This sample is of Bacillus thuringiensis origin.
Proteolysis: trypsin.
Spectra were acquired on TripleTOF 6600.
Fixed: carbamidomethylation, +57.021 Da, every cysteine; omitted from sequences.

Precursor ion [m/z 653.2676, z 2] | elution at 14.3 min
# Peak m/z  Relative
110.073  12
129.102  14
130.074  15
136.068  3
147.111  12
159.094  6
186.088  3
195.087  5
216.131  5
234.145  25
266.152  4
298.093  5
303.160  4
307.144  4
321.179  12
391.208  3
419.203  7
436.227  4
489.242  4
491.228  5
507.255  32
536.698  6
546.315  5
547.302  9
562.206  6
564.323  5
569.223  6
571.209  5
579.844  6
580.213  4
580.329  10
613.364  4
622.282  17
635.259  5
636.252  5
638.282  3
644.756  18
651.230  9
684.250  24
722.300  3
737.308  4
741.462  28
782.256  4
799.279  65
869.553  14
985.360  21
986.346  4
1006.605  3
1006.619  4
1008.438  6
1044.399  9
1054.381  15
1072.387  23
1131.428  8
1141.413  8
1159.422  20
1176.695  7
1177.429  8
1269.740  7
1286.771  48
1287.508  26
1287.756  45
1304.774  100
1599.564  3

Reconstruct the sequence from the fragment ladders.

The neutral mass of the precursor (m/z 653.2676, 2+) is 1304.521 Da.

y-ion series, C-terminus onward, starting at 19.018 (water plus a proton):
y1 147.111: +128.093 = K
y2 234.145: +87.034 = S
y3 321.179: +87.034 = S
y4 507.255: +186.076 = W
y5 622.282: +115.027 = D
y6 737.308: +115.026 = D
y8 1008.438: +271.130 = possibly D + R (order not shown)
Delta mass, final y ion to intact peptide (MH+): 297.09 = possibly C(+57.02) + H (order not shown)

b series, N-terminal end first, starting from the mass of a proton (1.007):
b2 298.093: +297.086 = possibly C(+57.02) + H (order not shown)
b4 569.223: +271.130 = possibly D + R (order not shown)
b5 684.250: +115.027 = D
b6 799.279: +115.029 = D
b7 985.360: +186.081 = W
b8 1072.387: +87.027 = S
b9 1159.422: +87.035 = S
Between the last b ion and the whole peptide (MH+ - H2O): 128.10 = K

So far the sequence reads [297.086 Da][271.130 Da]DDWSSK, with masses in place of the unread parts.

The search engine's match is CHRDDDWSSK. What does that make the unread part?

The gap of 297.086 is C(+57.02)H, calculated 297.090.
The gap of 271.130 is RD, calculated 271.128.
Total: 1304.520 Da calculated, 1304.521 Da from the precursor.

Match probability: 99%
Labelled peaks:
110.073,imm H
129.102,y1-H2O
147.111,y1
159.094,imm W
216.131,y2-H2O
234.145,y2
298.093,b2
321.179,y3
489.242,y4-H2O
507.255,y4
536.698,b8^2+
569.223,b4
571.209,b9-H2O^2+
580.213,b9^2+
622.282,y5
644.756,parent-NH3^2+
684.250,b5
737.308,y6
782.256,b6-NH3
799.279,b6
985.360,b7
1008.438,y8
1044.399,a8
1054.381,b8-H2O
1072.387,b8
1131.428,a9
1141.413,b9-H2O
1159.422,b9